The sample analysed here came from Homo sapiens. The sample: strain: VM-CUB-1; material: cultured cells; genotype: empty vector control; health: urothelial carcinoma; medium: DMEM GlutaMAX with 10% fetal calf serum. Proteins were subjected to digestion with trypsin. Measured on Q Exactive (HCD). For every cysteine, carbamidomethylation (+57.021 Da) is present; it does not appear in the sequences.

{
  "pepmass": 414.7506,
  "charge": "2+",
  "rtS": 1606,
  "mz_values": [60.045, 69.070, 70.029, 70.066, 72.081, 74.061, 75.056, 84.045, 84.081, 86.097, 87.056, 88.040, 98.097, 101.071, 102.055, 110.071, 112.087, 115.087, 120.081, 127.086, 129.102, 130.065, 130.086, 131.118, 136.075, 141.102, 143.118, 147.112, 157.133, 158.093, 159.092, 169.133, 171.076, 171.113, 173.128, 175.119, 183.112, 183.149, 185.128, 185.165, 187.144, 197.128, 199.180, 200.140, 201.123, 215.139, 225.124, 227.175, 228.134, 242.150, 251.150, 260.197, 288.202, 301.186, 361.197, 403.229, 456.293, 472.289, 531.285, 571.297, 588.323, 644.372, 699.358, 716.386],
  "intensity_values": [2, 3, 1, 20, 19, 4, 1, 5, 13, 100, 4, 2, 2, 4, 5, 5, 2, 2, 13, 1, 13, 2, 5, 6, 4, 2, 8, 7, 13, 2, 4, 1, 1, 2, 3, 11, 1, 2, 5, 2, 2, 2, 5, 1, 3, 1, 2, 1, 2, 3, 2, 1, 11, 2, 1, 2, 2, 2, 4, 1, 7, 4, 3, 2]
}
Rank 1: ALIQDIR - very low, 30%; else AILQDLR - very low, 30%; else ALLQDLR - very low, 30%; else ALLQVER - very low, 10%
Observed mass: 827.487 Da
Assigned peaks (first sequence):
y1 175.119
y2 288.202
y3 403.229
y4 531.285
y5 644.372
b2 185.128
y1-NH3 158.093
a2 157.133
internal-LI-CO 199.180
internal-LI 227.175
internal-IQ 242.150
imm. Q-NH3 84.045
imm. L/I 86.097
imm. D 88.040
imm. Q 101.071
imm. R-NH3 112.087